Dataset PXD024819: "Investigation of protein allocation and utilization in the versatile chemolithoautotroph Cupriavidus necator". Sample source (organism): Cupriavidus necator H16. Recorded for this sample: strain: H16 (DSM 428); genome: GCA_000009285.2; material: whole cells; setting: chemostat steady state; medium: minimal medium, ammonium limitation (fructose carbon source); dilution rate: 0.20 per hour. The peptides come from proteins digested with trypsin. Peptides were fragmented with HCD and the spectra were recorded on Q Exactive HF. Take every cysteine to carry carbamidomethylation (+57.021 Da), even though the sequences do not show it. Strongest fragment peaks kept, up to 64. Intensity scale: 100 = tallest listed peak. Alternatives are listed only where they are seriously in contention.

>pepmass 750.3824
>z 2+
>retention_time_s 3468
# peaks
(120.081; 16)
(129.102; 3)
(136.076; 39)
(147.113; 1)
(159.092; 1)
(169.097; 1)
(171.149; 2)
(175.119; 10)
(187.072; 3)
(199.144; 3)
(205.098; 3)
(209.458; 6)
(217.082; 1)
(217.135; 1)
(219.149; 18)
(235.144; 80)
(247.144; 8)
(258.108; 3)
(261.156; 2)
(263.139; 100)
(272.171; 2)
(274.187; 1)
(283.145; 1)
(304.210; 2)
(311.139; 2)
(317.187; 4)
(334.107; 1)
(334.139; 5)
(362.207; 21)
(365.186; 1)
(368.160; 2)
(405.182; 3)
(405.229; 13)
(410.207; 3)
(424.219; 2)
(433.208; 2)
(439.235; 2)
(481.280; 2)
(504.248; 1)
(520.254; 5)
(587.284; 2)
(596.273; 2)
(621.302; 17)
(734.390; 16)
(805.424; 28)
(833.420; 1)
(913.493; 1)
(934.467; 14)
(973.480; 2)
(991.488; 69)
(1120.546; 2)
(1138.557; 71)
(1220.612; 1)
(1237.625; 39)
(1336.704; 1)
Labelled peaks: 175.119 (y1), 274.187 (y2), 405.229 (y3), 520.254 (y4), 621.302 (y5), 734.390 (y6), 805.424 (y7), 934.467 (y8), 991.488 (y9), 1138.557 (y10), 1237.625 (y11), 1336.704 (y12), 263.139 (b2), 362.207 (b3), 973.480 (y9-H2O), 1120.546 (y10-H2O), 235.144 (a2), 171.149 (internal VV-CO), 199.144 (internal VV), 205.098 (internal FG), 217.082 (internal TD), 219.149 (internal VF-CO), 247.144 (internal VF), 258.108 (internal GEA), 334.139 (internal FGE), 433.208 (internal VFGE), 120.081 (F immonium), 136.076 (Y immonium)
First choice: YVVFGEALTDMVR 99%
Mass error: +0.8 ppm
Share of listed intensity explained: 91%
Bonds covered: 12 of 12
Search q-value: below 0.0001
From protein: Carbohydrate kinase (frcK, Q0K134)
Location: 8-20
Organism: Cupriavidus necator
Neutral mass: 1498.750 Da
Probably mixed in: GEM[Oxidation]LSFPFNSSTTVFYYNK, charge 3, m/z 750.01; its peaks: 147.113 (y1), 187.072 (b2), 261.156 (y2), 334.107 (b3), 424.219 (y3), 587.284 (y4), 833.420 (y6)